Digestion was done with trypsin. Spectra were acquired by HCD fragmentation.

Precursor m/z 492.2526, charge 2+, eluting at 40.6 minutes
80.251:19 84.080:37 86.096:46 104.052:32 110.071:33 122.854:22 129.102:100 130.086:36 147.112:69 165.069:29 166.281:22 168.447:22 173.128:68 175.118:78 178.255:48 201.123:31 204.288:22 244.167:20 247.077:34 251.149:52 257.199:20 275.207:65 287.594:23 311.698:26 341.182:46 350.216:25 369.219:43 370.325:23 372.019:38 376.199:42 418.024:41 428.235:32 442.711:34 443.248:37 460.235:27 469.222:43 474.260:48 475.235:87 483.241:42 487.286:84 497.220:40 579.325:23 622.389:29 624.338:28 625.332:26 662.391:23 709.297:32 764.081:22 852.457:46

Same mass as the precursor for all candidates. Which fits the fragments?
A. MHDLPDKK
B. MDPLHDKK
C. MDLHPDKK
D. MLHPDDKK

C
How many b and y ions does each candidate match? 6 for A, 6 for B, 8 for C and 4 for D.

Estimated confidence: 99%
Ion assignments: 147.112: y1+; 275.207: y2+; 487.286: y4+; 369.219: y6++; 852.457: y7+; 247.077: b2+; 497.220: b4+; 709.297: b6+; 129.102: y1-H2O+; 130.086: y1-NH3+; 257.199: y2-H2O+; 469.222: a4+; 341.182: PDK internal; 84.080: K-NH3 immonium; 86.096: L/I immonium; 104.052: M immonium; 110.071: H immonium